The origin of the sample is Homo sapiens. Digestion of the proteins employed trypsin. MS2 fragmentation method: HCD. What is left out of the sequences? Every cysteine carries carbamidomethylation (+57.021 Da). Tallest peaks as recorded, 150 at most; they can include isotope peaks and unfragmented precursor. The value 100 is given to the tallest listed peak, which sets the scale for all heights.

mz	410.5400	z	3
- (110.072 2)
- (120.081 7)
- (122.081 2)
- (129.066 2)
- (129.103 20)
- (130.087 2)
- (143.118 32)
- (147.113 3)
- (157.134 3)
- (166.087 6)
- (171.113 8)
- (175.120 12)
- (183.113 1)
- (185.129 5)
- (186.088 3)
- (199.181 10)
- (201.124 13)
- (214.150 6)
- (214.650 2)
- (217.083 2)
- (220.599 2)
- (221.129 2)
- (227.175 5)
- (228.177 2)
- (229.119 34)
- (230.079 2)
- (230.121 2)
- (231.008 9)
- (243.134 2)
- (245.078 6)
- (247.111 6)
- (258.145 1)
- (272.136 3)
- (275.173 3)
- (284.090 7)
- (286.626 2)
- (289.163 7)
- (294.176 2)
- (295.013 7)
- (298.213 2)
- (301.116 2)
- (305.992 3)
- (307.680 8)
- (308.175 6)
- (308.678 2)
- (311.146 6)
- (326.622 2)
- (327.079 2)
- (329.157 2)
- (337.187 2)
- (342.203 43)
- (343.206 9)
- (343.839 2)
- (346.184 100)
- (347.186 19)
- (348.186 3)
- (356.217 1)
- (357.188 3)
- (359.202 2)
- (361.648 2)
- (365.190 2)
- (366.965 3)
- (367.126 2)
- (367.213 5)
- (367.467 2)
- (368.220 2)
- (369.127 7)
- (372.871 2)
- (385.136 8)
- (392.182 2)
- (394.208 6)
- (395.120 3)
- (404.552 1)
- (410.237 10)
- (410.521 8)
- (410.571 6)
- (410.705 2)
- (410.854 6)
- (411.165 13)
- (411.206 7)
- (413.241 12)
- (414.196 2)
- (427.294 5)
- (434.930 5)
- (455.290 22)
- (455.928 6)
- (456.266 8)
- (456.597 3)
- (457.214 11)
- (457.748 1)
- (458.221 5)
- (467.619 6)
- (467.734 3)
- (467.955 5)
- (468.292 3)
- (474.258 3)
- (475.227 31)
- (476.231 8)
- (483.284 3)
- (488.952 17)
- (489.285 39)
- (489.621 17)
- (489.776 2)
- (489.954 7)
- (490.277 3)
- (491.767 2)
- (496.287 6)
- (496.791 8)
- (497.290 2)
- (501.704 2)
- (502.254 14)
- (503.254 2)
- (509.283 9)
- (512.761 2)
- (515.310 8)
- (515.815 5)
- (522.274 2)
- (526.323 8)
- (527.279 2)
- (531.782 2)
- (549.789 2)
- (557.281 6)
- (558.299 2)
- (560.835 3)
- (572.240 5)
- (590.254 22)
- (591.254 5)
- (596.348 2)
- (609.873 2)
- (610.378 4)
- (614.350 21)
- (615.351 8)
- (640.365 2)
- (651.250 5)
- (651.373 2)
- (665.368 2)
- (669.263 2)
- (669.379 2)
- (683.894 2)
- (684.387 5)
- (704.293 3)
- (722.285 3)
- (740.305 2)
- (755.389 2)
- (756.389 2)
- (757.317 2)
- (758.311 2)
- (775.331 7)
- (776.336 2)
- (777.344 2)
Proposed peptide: VEILANDQ[Deamidated]GNR [tentative]; VEIIANDQ[Deamidated]GNR [tentative]
Assigned peaks for the first candidate: 175.12 is y1+, 289.16 is y2+, 346.18 is y3+, 475.23 is y4+, 590.25 is y5+, 704.29 is y6+, 775.33 is y7+, 229.12 is b2+, 342.20 is b3+, 455.29 is b4+, 526.32 is b5+, 640.37 is b6+, 755.39 is b7+, 272.14 is y2-NH3+, 329.16 is y3-NH3+, 457.21 is y4-H2O+, 572.24 is y5-H2O+, 286.63 is y5-H2O++, 757.32 is y7-H2O+, 758.31 is y7-NH3+, 201.12 is a2+, 427.29 is a4+, 157.13 is int LA-CO, 185.13 is int LA, 186.09 is int AN, 199.18 is int IL-CO, 217.08 is int DQ[Deamidated]-CO, 227.18 is int IL, 230.08 is int ND, 243.13 is int EI, 245.08 is int DQ[Deamidated], 298.21 is int ILA, 301.12 is int AND, 356.22 is int EIL, 414.20 is int LAND, 228.18 is int IL isotope, 230.12 is b2+ isotope, 343.21 is b3+ isotope, 347.19 is y3+ isotope, 348.19 is y3+ 2nd isotope, 458.22 is y4-H2O+ isotope, 476.23 is y4+ isotope, 591.25 is y5+ isotope, 756.39 is b7+ isotope, 776.34 is y7+ isotope, 777.34 is y7+ 2nd isotope